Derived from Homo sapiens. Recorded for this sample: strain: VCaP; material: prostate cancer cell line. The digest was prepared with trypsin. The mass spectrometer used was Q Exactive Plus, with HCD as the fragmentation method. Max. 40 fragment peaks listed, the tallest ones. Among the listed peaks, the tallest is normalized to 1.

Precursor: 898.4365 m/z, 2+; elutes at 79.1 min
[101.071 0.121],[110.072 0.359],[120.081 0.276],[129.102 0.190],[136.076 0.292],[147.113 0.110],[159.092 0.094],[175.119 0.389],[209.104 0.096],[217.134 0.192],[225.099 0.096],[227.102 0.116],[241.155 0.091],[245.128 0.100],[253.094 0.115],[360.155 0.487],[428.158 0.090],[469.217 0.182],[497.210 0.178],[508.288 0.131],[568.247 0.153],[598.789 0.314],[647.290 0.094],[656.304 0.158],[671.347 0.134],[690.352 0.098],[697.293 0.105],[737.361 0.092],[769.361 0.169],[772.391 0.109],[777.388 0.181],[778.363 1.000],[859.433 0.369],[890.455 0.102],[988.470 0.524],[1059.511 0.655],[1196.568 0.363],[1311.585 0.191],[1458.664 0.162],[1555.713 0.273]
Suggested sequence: (fo)-LVPFDHAESTYGLYR, 0.85; else another sequence or form, 0.15
Mods: formylation on the N-terminus | Elemental formula: C83H118N20O25 | Theoretical neutral mass: 1794.8577 Da | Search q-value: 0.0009 | Species: Homo sapiens | Measured neutral mass: 1794.858 Da | Order taken from the database: L1-V2, P3-F4, G12-Y14
Labelled peaks: imm. H 110.072, imm. F 120.081, imm. Y 136.076, y1 175.119, int HA 209.104, int PF-CO 217.134, int DH-CO 225.099, b2 241.155, int PF 245.128, int DH 253.094, int PFD 360.155, b8(2+) 469.217, int PFDH 497.210, y4 508.288, int PFDHA 568.247, y10(2+) 598.789, y11-H2O(2+) 647.290, y11(2+) 656.304, y5 671.347, int PFDHAE 697.293, b6 737.361, y13-H2O(2+) 769.361, y6 772.391, y13(2+) 778.363, y7 859.433, y8 988.470, y9 1059.511, y10 1196.568, y11 1311.585, y13 1555.713